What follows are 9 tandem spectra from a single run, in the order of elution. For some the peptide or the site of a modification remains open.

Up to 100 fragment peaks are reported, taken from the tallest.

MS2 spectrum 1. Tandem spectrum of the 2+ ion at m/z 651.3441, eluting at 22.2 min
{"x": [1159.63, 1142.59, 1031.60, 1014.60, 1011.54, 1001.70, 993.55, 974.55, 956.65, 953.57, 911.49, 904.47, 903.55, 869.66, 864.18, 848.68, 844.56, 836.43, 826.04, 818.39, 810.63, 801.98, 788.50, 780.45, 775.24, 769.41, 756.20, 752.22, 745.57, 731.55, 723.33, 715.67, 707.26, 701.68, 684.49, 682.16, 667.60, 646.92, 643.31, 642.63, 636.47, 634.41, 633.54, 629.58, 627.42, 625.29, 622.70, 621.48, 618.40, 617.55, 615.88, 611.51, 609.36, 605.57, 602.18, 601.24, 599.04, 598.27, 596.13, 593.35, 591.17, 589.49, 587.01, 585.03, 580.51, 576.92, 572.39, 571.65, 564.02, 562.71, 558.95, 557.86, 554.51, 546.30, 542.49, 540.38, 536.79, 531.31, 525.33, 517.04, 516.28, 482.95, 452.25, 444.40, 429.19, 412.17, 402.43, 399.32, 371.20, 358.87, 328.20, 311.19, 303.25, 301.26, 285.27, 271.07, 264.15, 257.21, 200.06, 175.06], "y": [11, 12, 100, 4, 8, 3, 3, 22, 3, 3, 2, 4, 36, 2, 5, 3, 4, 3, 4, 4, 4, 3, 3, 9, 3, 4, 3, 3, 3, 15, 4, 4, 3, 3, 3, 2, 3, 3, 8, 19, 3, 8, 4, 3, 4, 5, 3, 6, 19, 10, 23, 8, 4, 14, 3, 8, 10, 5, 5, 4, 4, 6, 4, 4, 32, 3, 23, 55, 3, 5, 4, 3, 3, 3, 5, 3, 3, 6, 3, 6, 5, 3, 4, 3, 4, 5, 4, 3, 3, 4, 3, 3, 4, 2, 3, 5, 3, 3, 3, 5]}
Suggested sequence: AAQGAD[Carbamidomethyl]LSEVKR (medium, 75%)
Observed mass: 1300.674 Da
Ions assigned: y2 +KR at 303.25, y3 +V at 402.43, y4 +E at 531.31, y5 +S at 618.40, y6 +L at 731.55, y7 +D[Carbamidomethyl] at 903.55, y8 +A at 974.55, y9 +G at 1031.60, y10 +Q at 1159.63, y10++ at 580.51, y11++ +A at 615.88, b4 at 328.20, b5 +A at 399.32, y2-H2O at 285.27, y8-H2O at 956.65, y9-NH3 at 1014.60, y10-NH3 at 1142.59, b4-NH3 at 311.19, a5 at 371.20, precursor-H2O++ at 642.63, precursor-NH3++ at 643.31, y7 iso1 at 904.47

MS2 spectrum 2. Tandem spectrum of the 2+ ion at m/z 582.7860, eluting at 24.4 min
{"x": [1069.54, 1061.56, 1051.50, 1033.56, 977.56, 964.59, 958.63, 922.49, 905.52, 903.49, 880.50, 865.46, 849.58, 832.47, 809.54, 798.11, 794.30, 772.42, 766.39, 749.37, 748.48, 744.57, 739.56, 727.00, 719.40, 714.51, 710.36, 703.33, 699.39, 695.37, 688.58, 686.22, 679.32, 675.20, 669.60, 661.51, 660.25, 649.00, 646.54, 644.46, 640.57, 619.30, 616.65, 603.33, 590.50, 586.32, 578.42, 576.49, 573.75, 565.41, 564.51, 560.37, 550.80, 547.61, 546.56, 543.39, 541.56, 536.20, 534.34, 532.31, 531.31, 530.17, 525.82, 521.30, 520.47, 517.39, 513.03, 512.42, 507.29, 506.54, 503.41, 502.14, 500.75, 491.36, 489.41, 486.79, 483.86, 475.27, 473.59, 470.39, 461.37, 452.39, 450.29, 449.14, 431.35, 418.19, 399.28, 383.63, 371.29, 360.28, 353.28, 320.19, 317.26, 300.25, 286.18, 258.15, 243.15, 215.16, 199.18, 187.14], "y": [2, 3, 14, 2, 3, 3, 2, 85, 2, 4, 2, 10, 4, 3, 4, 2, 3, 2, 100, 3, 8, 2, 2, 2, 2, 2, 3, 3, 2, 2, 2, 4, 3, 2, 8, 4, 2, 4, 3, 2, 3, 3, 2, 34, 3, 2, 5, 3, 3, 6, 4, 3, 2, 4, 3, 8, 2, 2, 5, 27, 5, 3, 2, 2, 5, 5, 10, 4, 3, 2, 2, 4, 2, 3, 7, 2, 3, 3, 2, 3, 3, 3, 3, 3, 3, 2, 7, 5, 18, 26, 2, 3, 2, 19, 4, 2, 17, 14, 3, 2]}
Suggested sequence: LEGVYAGD[Carbamidomethyl]QR (medium, 65%)
Observed mass: 1163.557 Da
Ions assigned: y3 +D[Carbamidomethyl]QR at 475.27, y4 +G at 532.31, y5 +A at 603.33, y6 +Y at 766.39, y7 +V at 865.46, y8 +G at 922.49, y9 +E at 1051.50, b2 +LE at 243.15, b3 +G at 300.25, b4 +V at 399.28, y2-NH3 at 286.18, y5-NH3 at 586.32, y6-H2O at 748.48, y9-H2O at 1033.56, a2 at 215.16, a4 at 371.29

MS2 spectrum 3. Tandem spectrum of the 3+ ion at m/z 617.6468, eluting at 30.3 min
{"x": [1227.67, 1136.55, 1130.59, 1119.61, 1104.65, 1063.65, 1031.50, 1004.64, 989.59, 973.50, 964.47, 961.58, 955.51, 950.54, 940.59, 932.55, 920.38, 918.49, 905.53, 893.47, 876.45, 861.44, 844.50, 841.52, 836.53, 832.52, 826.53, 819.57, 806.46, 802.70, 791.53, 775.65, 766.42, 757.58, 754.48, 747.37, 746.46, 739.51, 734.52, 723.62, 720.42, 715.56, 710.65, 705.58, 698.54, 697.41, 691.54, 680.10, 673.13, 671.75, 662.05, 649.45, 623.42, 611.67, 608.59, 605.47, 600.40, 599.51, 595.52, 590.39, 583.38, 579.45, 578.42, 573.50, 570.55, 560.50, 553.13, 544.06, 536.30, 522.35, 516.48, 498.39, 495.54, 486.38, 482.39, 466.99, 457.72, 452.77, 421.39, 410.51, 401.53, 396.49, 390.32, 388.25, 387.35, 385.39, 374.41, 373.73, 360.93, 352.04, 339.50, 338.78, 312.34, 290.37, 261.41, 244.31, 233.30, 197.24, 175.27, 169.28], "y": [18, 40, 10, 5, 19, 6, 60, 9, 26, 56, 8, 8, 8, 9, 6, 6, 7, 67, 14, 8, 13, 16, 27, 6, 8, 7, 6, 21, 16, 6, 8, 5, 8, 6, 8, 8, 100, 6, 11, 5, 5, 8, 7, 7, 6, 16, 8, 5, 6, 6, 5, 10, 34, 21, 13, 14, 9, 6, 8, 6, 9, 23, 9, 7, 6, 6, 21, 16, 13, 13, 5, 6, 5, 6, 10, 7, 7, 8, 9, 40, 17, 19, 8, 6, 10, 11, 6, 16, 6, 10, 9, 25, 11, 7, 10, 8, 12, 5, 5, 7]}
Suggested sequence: RLDHTPVIGDPIDMDR as its M+1 isotope (high, 99%)
PTMs: none | Molecular formula: C78H128N24O26S | Theoretical neutral mass: 1848.9152 Da | Observed mass: 1849.919 Da (M+1 peak) | Stretches of unproven order: R1-D3, M14-D15
Ions assigned: y1 +R at 175.27, y3 +MD at 421.39, y4 +D at 536.30, y5 +I at 649.45, y6 +P at 746.46, y6++ at 373.73, y7 +D at 861.44, y8 +G at 918.49, y9 +I at 1031.50, y9++ at 516.48, y10 +V at 1130.59, y11 +P at 1227.67, b3 +RLD at 385.39, b4 +H at 522.35, b5 +T at 623.42, b5++ at 312.34, b6 +P at 720.42, b7 +V at 819.57, b7++ at 410.51, b8 +I at 932.55, b8++ at 466.99, b9 +G at 989.59, b9++ at 495.54, b10 +D at 1104.65, b10++ at 553.13, b13++ +PID at 715.56, b9-H2O++ at 486.38, b10-H2O++ at 544.06, b11+++ or b7-H2O++ at 401.53, y11-H2O++ or b5-H2O at 605.47, precursor-H2O+++ at 611.67, y6 iso1 at 747.37

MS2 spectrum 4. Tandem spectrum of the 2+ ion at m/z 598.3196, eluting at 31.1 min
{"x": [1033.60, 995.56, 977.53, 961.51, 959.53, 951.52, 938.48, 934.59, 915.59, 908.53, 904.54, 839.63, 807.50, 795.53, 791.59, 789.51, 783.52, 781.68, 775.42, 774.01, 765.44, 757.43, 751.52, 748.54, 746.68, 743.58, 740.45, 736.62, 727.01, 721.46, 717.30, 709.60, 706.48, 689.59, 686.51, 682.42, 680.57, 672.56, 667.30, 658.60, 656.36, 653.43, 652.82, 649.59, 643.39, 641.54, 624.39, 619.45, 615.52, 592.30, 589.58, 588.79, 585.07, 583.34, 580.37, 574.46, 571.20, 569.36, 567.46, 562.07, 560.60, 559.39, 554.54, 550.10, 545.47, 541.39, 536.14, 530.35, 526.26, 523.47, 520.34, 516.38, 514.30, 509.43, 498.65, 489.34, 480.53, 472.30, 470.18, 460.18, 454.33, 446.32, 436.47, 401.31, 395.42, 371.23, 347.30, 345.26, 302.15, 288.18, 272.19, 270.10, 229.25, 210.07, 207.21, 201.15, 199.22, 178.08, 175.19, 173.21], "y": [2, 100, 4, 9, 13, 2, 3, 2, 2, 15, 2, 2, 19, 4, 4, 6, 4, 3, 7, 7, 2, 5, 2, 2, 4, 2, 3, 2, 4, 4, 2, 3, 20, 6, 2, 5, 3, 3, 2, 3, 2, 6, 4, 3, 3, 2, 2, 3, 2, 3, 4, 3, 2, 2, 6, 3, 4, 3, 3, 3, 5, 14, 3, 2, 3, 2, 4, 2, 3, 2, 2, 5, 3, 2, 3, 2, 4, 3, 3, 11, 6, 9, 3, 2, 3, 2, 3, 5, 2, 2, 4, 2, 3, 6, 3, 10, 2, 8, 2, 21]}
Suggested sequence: TVSTTFLVD[Carbamidomethyl]R (fairly high, 90%)
PTMs: carbamidomethylation on D9 | Molecular formula: C52H86N14O18 | Theoretical neutral mass: 1194.6245 Da | Mass error: +0.2 ppm | Observed mass: 1194.625 Da | Stretches of unproven order: T1-V2
Ions assigned: y1 +R at 175.19, y2 +D[Carbamidomethyl] at 347.30, y3 +V at 446.32, y4 +L at 559.39, y5 +F at 706.48, y6 +T at 807.50, y7 +T at 908.53, y8 +S at 995.56, b2 +TV at 201.15, b3 +S at 288.18, y4-H2O at 541.39, y6-H2O at 789.51, y8-H2O at 977.53, b4-H2O at 371.23, b5-H2O at 472.30, b6-H2O at 619.45, a2 at 173.21

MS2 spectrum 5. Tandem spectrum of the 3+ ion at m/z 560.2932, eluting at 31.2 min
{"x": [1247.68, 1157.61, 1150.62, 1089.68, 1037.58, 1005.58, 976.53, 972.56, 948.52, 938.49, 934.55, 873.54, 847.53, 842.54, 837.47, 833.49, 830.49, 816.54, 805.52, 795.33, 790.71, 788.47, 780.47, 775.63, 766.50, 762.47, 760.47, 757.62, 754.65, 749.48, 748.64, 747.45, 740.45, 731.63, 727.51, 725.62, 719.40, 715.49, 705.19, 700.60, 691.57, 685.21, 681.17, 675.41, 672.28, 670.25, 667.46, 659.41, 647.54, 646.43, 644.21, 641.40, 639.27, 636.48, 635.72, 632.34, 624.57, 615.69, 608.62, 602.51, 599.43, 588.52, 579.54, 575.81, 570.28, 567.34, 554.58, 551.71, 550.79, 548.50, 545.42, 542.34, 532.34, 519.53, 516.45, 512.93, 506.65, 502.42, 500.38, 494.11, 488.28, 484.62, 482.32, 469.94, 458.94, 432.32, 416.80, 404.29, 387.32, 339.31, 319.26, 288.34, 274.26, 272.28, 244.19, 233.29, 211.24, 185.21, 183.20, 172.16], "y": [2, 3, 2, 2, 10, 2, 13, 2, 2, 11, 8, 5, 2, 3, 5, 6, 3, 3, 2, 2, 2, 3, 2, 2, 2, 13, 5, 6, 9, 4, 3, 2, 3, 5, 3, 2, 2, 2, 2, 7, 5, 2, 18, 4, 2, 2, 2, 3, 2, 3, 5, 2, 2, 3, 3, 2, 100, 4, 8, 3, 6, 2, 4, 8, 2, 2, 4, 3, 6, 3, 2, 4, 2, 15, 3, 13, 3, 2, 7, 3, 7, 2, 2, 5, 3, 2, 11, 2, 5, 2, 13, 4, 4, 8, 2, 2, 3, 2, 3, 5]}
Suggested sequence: GNFLPIVTGH[Carbamidomethyl]QGEPR (low, 55%); else GNFLPIVTGHQGE[Carbamidomethyl]PR (very low, 20%)
The peaks do not settle the modification site.
Observed mass: 1677.858 Da
Ions assigned (first sequence): y2 +PR at 272.28, y6 at 780.47, y7 +G at 837.47, y8 +T at 938.49, y9 +V at 1037.58, y9++ at 519.53, y10 +I at 1150.62, y10++ at 575.81, y11 +P at 1247.68, y11++ at 624.57, y11+++ at 416.80, y12++ +L at 681.17, y13++ +F at 754.65, b2 +GN at 172.16, b3 +F at 319.26, b4 +L at 432.32, b8 at 842.54, y6-H2O at 762.47

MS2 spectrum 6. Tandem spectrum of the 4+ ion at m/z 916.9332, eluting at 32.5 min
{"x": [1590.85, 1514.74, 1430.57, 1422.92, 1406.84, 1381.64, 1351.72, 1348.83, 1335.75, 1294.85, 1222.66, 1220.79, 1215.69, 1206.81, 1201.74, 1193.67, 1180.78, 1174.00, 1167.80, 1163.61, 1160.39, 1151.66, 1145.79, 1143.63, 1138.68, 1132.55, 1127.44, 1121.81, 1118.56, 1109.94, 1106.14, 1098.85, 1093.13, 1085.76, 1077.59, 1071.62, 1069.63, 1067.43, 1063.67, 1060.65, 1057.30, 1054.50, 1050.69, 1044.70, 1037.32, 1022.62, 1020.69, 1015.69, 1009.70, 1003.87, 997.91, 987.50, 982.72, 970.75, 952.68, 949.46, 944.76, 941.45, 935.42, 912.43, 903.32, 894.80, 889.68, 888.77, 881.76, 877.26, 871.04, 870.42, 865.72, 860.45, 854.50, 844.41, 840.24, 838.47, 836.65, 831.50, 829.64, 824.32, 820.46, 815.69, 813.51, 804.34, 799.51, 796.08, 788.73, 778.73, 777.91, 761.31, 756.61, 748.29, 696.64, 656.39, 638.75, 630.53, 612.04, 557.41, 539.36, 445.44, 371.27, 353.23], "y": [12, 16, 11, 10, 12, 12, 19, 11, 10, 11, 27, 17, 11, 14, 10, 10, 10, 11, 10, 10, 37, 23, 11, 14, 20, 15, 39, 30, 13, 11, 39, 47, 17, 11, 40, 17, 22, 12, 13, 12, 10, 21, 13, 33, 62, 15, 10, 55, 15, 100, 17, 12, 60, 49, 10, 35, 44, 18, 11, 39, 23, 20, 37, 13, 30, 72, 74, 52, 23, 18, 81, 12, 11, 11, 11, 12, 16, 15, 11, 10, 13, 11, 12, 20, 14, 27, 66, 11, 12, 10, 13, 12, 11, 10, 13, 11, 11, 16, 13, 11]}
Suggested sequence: ADPSWVVSHRVNLDEAPEM[Oxidation]YEAFDAREEGVTK as its M+1 isotope (high, 98%)
PTMs: oxidation on M19 | Molecular formula: C159H239N43O55S | Theoretical neutral mass: 3662.6947 Da | Observed mass: 3663.704 Da (M+1 peak) | Stretches of unproven order: A1-S4, S8-V11, L13-D14, E15-A16, P17-M19, F23-D24, R26-K32
Ions assigned: y8 at 889.68, y8++ at 445.44, y10 +FD at 1151.66, y11 +A at 1222.66, y11++ at 612.04, y12 +E at 1351.72, y13 +Y at 1514.74, y16++ +PEM[Oxidation] at 944.76, y18++ +EA at 1044.70, y21++ +NLD at 1215.69, y25+++ at 970.75, y26+++ +V at 1003.87, y28+++ +WV at 1098.85, b4 at 371.27, b5 +W at 557.41, b6 +V at 656.39, b12 at 1348.83, b25+++ at 949.46, y9-NH3 at 987.50, b4-H2O at 353.23, b5-H2O at 539.36, b10-NH3 at 1118.56, precursor-H2O++++ at 912.43

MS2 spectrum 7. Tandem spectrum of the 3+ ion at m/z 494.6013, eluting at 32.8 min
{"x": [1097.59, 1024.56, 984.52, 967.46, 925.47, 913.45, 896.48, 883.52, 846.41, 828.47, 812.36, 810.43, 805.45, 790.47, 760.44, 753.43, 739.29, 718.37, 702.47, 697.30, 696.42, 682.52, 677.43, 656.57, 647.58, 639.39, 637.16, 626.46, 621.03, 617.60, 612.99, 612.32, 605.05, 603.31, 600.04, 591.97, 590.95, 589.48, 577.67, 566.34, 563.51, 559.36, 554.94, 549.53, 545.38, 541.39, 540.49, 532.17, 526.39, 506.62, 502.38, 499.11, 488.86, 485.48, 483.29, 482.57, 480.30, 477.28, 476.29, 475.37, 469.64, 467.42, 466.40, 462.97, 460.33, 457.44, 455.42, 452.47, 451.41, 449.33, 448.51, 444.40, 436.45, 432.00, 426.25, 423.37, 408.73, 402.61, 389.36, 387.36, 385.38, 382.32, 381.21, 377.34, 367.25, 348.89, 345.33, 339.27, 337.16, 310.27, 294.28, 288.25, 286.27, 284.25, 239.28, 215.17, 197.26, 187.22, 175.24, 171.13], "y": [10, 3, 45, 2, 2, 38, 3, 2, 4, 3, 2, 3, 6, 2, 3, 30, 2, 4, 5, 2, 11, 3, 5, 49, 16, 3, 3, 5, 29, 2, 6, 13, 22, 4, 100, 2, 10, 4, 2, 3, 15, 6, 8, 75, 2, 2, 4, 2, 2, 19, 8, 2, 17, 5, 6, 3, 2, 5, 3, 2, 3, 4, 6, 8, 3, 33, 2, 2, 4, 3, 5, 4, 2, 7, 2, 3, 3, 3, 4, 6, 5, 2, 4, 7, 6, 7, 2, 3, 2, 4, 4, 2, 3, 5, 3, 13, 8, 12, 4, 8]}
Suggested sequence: GLLTLAC[Carbamidomethyl]GHD[Carbamidomethyl]VLR (very low, 35%); else GLLTLAC[Carbamidomethyl]GH[Carbamidomethyl]DVLR (very low, 35%)
The peaks do not settle the modification site.
Observed mass: 1480.782 Da
Ions assigned (first sequence): y1 +R at 175.24, y2 +L at 288.25, y3 +V at 387.36, y4 +D[Carbamidomethyl] at 559.36, y5 +H at 696.42, y6 +G at 753.43, y7 +C[Carbamidomethyl] at 913.45, y7++ at 457.44, y8 +A at 984.52, y9 +L at 1097.59, y9++ at 549.53, y10++ +T at 600.04, y11++ +L at 656.57, b2 +GL at 171.13, b3 +L at 284.25, y10-H2O++ at 590.95, y11-H2O++ at 647.58, precursor-H2O+++ at 488.86, y5 iso1 at 697.30

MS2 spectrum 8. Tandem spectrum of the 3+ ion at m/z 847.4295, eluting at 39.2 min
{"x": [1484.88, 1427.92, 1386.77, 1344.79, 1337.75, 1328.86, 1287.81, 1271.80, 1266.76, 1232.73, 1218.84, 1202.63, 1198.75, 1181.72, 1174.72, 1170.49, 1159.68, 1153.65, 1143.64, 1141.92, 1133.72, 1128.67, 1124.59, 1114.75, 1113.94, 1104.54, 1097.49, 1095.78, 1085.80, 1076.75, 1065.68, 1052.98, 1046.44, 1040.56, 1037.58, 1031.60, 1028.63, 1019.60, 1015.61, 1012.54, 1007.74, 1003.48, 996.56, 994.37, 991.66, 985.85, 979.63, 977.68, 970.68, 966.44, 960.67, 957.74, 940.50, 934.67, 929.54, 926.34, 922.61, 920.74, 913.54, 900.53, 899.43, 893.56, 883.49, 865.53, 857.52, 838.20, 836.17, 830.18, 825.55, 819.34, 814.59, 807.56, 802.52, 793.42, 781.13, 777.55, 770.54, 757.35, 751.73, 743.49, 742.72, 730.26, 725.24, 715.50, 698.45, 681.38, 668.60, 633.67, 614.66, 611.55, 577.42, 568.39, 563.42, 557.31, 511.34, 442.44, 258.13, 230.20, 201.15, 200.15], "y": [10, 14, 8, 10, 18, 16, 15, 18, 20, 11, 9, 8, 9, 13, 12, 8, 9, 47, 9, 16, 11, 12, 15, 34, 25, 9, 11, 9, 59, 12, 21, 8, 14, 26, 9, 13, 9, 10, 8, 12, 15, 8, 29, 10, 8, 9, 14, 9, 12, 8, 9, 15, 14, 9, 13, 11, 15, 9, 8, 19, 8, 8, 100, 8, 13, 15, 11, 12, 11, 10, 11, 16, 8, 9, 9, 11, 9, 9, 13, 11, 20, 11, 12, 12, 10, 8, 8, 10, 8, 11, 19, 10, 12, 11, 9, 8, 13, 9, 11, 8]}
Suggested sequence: AE[Carbamidomethyl]LPDTAGDWGVFKIPALESGGPR (very low, 25%); else [Carbamidomethyl]-AELPDTAGDWGVFKIPALESGGPR (very low, 25%); else AELPDTAGD[Carbamidomethyl]WGVFKIPALESGGPR (very low, 10%); else AELPDTAGDWGVFK[Carbamidomethyl]IPALESGGPR (very low, 5%)
The peaks do not settle the modification site.
Observed mass: 2539.267 Da
Ions assigned (first sequence): y7 at 715.50, y9 +PA at 883.49, y9++ at 442.44, y10 +I at 996.56, y11 +K at 1124.59, y12 +F at 1271.80, y14 +GV at 1427.92, y15++ +W at 807.56, y17++ +GD at 893.56, y21++ at 1085.80, b2 +AE[Carbamidomethyl] at 258.13, b11 at 1170.49, b17++ at 913.54, a2 at 230.20, y19++ or y10-NH3 at 979.63

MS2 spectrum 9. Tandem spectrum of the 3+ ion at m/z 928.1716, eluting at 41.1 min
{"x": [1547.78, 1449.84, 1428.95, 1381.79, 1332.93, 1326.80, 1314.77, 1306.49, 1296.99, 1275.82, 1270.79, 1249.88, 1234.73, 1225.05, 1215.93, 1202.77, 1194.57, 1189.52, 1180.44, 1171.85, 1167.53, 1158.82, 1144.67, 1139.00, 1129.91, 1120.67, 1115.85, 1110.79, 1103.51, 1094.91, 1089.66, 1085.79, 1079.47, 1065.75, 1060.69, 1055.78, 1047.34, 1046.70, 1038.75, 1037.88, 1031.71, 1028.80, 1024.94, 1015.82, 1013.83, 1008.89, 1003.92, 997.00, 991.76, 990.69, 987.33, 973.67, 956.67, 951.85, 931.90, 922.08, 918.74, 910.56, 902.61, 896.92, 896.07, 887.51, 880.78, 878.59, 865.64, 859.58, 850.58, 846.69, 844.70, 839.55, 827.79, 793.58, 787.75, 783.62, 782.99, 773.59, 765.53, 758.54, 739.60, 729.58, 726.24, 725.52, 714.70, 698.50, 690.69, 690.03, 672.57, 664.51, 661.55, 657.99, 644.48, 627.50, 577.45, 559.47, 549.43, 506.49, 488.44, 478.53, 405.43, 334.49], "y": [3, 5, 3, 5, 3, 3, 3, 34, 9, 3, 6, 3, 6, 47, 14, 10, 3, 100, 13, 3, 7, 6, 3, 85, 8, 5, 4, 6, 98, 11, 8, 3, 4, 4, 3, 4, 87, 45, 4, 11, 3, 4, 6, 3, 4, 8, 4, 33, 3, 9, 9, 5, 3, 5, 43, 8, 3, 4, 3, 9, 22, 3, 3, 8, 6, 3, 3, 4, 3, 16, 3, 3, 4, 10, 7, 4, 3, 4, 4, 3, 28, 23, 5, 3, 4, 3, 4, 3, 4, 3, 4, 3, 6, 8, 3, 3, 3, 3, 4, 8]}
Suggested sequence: GIYATALTEALLDAGHEVVGASTPIRR as its M+1 isotope (high, 99%)
PTMs: none | Molecular formula: C122H201N35O39 | Theoretical neutral mass: 2780.4821 Da | Observed mass: 2781.493 Da (M+1 peak) | Stretches of unproven order: G1-I2, T8-E9, G15-E17, V19-A21, S22-R27
Ions assigned: y6 at 729.58, y9 +VGA at 956.67, y10 +V at 1055.78, y13++ +GHE at 690.03, y14 +A at 1449.84, y14++ at 725.52, y15++ +D at 782.99, y17++ +LL at 896.07, y18++ +A at 931.90, y20++ +TE at 1046.70, y21++ +L at 1103.51, y22++ +A at 1139.00, y23++ +T at 1189.52, y24++ +A at 1225.05, y25++ +Y at 1306.49, y22-H2O++ at 1129.91, y23-H2O++ at 1180.44, y24-H2O++ at 1215.93, y16++ or y8-H2O at 839.55, y19-H2O++ or y19-NH3++ at 987.33

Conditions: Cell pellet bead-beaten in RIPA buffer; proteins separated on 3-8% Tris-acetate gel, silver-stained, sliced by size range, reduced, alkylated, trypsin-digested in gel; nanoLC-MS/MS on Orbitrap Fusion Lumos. Cleaved with trypsin. Spectra were acquired on Orbitrap Fusion Lumos. Fragments were measured at unit resolution, so match them within 0.5 m/z.